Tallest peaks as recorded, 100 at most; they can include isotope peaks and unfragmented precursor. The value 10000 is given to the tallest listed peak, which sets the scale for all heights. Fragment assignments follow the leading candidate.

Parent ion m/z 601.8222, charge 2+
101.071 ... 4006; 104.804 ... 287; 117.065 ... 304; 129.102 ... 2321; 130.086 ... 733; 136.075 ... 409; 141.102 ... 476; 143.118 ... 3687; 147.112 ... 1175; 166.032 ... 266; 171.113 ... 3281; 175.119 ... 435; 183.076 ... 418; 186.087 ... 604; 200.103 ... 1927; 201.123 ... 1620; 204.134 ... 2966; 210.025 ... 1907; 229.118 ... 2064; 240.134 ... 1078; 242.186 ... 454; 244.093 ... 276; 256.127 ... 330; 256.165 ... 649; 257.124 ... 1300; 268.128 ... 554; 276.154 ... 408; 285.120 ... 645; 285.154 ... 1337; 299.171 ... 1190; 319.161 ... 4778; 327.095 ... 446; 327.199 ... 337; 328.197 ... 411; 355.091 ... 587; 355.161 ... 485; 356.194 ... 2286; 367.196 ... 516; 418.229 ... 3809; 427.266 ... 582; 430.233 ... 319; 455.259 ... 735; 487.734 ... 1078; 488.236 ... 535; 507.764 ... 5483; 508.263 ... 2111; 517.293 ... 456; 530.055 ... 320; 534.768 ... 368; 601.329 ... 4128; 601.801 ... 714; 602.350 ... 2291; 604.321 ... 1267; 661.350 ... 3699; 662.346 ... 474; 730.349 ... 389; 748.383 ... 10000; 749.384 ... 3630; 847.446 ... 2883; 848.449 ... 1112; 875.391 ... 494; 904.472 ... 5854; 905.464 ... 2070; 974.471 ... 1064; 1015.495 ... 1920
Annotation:
- y1 +K, 147.112
- y2 +D(+57.02), 319.161
- y3 +V, 418.229
- y4 +V, 517.293
- y5 +S, 604.321
- y6 +G, 661.350
- y7 +S, 748.383
- y8 +V, 847.446
- y9 +G, 904.472
- b2 +VA, 171.113
- b3 +Q, 299.171
- b4 +G, 356.194
- b5 +V, 455.259
- y1-H2O, 129.102
- y1-NH3, 130.086
- y10-NH3, 1015.495
- y10-H2O 2+, 507.764
- a2, 143.118
- a4, 328.197
- a5, 427.266
- internal QG, 186.087
- internal AQ, 200.103
- internal AQG, 257.124
- internal QGV, 285.154
- imm(Q), 101.071
- y10-H2O 2+ M+1, 508.263
- y7 M+1, 749.384
- y8 M+1, 848.449
Interpretation: VAQGVSGSVVD(+57.02)K
Reliability: likely
Neutral mass: 1201.630 Da

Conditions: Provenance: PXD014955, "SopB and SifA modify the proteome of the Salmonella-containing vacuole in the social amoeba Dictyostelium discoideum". The study covers Dictyostelium discoideum and Salmonella enterica subsp. enterica serovar Typhimurium str. 14028S. Sample conditions: fraction: gel slice 5. The digesting enzyme was trypsin. The instrument in this experiment was Q Exactive; ions were fragmented by HCD.